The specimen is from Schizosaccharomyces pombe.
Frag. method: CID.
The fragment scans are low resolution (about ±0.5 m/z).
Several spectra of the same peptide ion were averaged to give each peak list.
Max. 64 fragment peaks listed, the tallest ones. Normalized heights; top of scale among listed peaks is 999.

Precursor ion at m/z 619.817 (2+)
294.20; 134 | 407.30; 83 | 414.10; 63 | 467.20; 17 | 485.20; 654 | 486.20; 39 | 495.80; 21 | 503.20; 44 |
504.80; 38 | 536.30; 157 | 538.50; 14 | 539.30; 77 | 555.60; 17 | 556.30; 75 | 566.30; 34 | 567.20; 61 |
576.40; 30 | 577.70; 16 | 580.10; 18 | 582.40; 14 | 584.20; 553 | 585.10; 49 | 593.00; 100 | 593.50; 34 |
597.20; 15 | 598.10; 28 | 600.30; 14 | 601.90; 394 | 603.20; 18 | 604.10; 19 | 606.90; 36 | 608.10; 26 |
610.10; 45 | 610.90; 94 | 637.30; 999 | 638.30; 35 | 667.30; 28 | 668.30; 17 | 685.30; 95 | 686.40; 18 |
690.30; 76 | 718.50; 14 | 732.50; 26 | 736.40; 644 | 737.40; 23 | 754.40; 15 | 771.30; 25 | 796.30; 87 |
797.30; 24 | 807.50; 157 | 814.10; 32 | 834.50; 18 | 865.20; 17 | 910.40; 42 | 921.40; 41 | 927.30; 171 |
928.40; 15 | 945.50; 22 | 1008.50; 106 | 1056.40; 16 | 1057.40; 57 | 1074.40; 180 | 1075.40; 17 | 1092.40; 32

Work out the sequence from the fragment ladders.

Neutral precursor mass: 1237.619 Da, from m/z 619.817 at charge 2+.

The y ladder begins at 19.018 (water plus a proton) and is read from the C-terminus:
y2 294.20: +275.18 = a gap (could be F + K/Q, or K/Q + M(+15.99), in either order)
y3 407.30: +113.10 = L/I
y4 536.30: +129.00 = E
y5 637.30: +101.00 = T
y6 736.40: +99.10 = V
y7 807.50: +71.10 = A
y8 921.40: +113.90 = N
y9 1008.50: +87.10 = S
Intact peptide (MH+) less the final y ion: 230.13 = a gap (could be D + D, or E + T, or M + V, in either order)

Here is the b series, read from the N-terminus and starting from a proton (1.007):
b 503.20: +502.19 = a gap (residues unknown)
b 945.50: +442.30 = a gap (residues unknown)
Step from the last b ion to MH+ less water: 275.12 = a gap (could be F + K/Q, or K/Q + M(+15.99), in either order)

Putting the steps together: [230.13 Da]SNAVTEL[275.18 Da]. This is not a full sequence. Leu and Ile weigh the same, so both are written L.

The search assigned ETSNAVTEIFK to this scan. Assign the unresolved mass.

ET accounts for the 230.13 gap (calc. 230.090).
FK accounts for the 275.18 gap (calc. 275.163).
Peptide mass: 1237.619 Da (calculated).

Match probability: 99%
Fragment assignments: 294.20 y2, 407.30 y3, 414.10 b4-H2O, 485.20 b5-H2O, 503.20 b5, 504.80 y9 2+, 536.30 y4, 584.20 b6-H2O, 585.10 b6-H2O M+1, 610.90 parent-H2O 2+, 637.30 y5, 638.30 y5 M+1, 685.30 b7-H2O, 686.40 b7-H2O M+1, 736.40 y6, 737.40 y6 M+1, 807.50 y7, 921.40 y8, 927.30 b9-H2O, 945.50 b9, 1008.50 y9, 1074.40 b10-H2O